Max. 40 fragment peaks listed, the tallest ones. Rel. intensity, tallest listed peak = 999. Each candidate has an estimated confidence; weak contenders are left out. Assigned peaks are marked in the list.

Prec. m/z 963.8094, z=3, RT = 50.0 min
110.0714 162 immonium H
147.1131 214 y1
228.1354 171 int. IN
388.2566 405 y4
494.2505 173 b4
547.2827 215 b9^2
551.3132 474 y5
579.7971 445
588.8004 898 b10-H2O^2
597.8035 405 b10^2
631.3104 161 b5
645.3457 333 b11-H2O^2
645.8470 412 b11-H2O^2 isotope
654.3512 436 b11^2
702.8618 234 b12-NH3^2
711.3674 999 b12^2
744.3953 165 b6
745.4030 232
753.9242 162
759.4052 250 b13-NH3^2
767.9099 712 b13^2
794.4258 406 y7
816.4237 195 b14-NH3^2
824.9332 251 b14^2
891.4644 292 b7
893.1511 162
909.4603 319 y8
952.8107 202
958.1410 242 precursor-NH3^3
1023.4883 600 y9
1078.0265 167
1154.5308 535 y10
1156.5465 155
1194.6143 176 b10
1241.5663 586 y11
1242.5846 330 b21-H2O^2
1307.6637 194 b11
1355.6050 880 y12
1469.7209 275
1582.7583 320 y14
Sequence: KNNHHLFTTTINLNSMNDGWYGALK
Reliability: 99%
Formula: C128H193N37O38S; Error: +1.2 ppm; Cleavages seen: 17 of 24; Organism: Homo sapiens; Measured neutral mass: 2888.406 Da

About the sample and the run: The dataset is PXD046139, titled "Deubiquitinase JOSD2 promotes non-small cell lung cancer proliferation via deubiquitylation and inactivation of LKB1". Taxonomy: Homo sapiens. Conditions of this sample: material: cell lysate affinity pull-down. Proteins were digested with trypsin. Instrument used: Q Exactive Plus. Fragmentation used: HCD.